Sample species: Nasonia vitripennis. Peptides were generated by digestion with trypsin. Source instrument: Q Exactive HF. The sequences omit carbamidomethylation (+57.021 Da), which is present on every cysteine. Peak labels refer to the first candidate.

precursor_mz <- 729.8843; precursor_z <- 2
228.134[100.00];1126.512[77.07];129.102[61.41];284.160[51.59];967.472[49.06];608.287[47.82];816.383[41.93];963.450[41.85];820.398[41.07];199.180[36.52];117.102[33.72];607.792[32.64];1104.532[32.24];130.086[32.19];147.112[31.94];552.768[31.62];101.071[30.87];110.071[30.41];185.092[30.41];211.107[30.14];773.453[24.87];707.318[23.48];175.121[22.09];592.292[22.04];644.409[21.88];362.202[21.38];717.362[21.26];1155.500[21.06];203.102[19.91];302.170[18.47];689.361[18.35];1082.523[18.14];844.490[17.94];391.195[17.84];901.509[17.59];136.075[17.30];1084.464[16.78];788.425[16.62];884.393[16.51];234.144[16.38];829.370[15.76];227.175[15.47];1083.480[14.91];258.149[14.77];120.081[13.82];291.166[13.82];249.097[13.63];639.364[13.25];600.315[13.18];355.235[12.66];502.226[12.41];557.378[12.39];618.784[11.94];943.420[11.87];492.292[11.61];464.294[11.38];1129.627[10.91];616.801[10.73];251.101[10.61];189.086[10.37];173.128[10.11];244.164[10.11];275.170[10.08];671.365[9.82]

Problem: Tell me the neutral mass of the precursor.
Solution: First m/z − 1.00728, then × 2: 1457.754 Da.

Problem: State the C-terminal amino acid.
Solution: Lysine, i.e. K.

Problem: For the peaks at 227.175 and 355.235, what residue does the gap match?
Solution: The distance between the peaks is 128.060, which fits the residue mass of glutamine (Q), 128.059.

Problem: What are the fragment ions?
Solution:
ion	m/z
imm. Q	101.071
imm. H	110.071
imm. F	120.081
y1-H2O	129.102
y1-NH3	130.086
y1	147.112
a2	199.180
b2	227.175
y2	234.144
y3	291.166
b3	355.235
y4	362.202
a4	464.294
b4	492.292
y10²⁺	552.768
y6	592.292
y11-H2O²⁺	607.792
y11-NH3²⁺	608.287
y11²⁺	616.801
b5	639.364
y7	707.318
y8	820.398
y9	967.472
y10	1104.532

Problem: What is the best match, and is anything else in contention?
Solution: LIQHFIDTEAGSK 0.99

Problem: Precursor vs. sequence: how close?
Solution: Theoretical m/z 729.8830; mass error +1.8 ppm.

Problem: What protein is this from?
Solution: 28S ribosomal protein S22, mitochondrial (A0A7M7R175), residues 294 to 306.

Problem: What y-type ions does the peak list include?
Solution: y1, y2, y3, y4, y6, y7, y8, y9, y10 and y11.